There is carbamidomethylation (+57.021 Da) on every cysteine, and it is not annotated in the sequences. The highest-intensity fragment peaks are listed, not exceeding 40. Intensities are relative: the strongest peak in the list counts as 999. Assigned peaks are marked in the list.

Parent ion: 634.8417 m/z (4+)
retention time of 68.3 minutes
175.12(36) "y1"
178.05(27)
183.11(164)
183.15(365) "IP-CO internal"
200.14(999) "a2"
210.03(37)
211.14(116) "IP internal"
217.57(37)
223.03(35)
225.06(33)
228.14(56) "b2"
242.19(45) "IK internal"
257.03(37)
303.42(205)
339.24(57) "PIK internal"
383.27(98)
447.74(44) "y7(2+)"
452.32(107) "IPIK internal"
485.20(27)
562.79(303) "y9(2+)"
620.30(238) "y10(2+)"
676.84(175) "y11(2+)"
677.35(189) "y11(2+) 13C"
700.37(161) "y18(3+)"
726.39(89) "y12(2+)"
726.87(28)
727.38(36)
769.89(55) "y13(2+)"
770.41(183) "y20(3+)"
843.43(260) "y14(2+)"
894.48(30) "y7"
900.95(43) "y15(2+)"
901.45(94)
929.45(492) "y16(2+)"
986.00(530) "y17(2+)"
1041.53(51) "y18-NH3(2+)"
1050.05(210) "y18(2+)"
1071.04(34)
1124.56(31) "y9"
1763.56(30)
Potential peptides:
1. NIPIKLGDFSVIDTEFSSIRER (very high)
Mods: none; Formula: C113H182N30O36; Error: +1.7 ppm; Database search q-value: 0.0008; Source protein: Uncharacterized protein, isoform A (Dvir\GJ15970, B4MAS6); Protein's organism: Drosophila virilis; Measured neutral mass: 2535.338 Da; Stretches of unproven order: N1-I2, P3-I4, T14-E15, F16-E21

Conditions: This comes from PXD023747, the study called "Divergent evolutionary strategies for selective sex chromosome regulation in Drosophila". This one is from Drosophila virilis. Conditions of this sample: treatment: FLAG pull-down of MSL2vir-FLAG; extract: anti-FLAG affinity purification, on-bead tryptic digest. Peptides were generated by digestion with trypsin. The peptide ions were fragmented by HCD; the mass spectrometer was Q Exactive HF.